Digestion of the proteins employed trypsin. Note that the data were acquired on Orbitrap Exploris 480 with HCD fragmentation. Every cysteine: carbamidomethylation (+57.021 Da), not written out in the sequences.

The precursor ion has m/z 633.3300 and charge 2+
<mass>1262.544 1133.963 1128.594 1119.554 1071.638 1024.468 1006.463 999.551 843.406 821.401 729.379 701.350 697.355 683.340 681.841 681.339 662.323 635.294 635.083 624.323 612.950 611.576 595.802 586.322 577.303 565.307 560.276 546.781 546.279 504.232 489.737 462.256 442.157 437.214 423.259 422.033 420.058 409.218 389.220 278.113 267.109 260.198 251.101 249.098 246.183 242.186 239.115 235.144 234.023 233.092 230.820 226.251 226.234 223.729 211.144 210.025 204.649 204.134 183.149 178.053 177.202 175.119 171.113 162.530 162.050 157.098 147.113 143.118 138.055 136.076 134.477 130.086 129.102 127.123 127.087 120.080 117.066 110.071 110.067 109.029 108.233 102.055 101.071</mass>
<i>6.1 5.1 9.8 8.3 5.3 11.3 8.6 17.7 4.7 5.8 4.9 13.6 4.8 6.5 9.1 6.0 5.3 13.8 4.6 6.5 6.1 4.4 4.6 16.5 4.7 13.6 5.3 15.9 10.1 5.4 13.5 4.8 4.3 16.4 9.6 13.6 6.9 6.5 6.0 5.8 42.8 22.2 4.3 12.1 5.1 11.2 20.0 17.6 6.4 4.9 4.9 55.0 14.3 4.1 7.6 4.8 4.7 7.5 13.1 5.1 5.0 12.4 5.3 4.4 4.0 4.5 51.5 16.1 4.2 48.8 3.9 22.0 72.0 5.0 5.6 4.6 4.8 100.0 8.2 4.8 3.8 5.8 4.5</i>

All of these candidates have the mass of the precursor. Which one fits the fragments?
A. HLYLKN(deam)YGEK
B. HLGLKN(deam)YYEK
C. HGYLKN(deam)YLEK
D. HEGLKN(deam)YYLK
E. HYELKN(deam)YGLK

Chosen: D (HEGLKN(deam)YYLK).

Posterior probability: 99%
Marked peaks: 102.055: immonium E, 110.071: immonium H, 129.102: y1-H2O, 130.086: y1-NH3, 136.076: immonium Y, 143.118: internal-GL-CO, 147.113: y1, 171.113: internal-GL, 239.115: a2, 242.186: y2-H2O, 249.098: b2-H2O, 260.198: y2, 267.109: b2, 409.218: a4, 423.259: y3, 437.214: b4, 560.276: b9++, 565.307: b5, 586.322: y4, 624.323: precursor-H2O++, 662.323: b6-H2O, 701.350: y5, 843.406: b7, 999.551: y8, 1006.463: b8, 1119.554: b9, 1128.594: y9